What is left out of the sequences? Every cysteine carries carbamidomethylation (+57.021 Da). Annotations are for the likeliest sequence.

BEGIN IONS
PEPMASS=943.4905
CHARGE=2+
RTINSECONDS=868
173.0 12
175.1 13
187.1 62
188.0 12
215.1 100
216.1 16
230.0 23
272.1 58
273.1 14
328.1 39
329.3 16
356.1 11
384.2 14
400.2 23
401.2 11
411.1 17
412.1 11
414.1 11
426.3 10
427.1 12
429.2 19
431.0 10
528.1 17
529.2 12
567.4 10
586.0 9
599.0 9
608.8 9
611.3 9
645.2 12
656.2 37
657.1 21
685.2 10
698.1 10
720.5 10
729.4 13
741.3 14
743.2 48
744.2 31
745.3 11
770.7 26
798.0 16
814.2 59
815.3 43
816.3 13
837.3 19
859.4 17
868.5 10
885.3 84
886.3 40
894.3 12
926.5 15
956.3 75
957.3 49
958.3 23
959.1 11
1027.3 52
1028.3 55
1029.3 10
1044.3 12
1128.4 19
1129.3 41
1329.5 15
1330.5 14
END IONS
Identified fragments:
y1 +R	175.1
y2 +P	272.1
y3 +Q	400.2
y4 +Q	528.1
y5 +Q	656.2
y6 +S	743.2
y7 +A	814.2
y8 +A	885.3
y9 +A	956.3
y10 +A	1027.3
y11 +T	1128.4
y13 +SN	1329.5
y14^2+ +Q	729.4
b2 +TI	215.1
b3 +I	328.1
b4 +T	429.2
b8	859.4
b4-H2O	411.1
b7-NH3	741.3
a2	187.1
y8 isotope	886.3
y9 isotope	957.3
y13 isotope	1330.5
Leading candidate: TIITQSNTAAAASQQQPR [0.99]
Calculated mass: 1884.9654 Da | Bond coverage: 15 of 17 | From protein: Negative elongation factor A (Nelf-A, Q86NP2) | Location: 1062-1079

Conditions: Species listed for the study: Drosophila melanogaster and Homo sapiens. Conditions of this sample: strain: S2. The peptides result from digestion with trypsin. The experiment used Orbitrap Fusion as its mass spectrometer. MS2 resolution: low (0.5 m/z tolerance).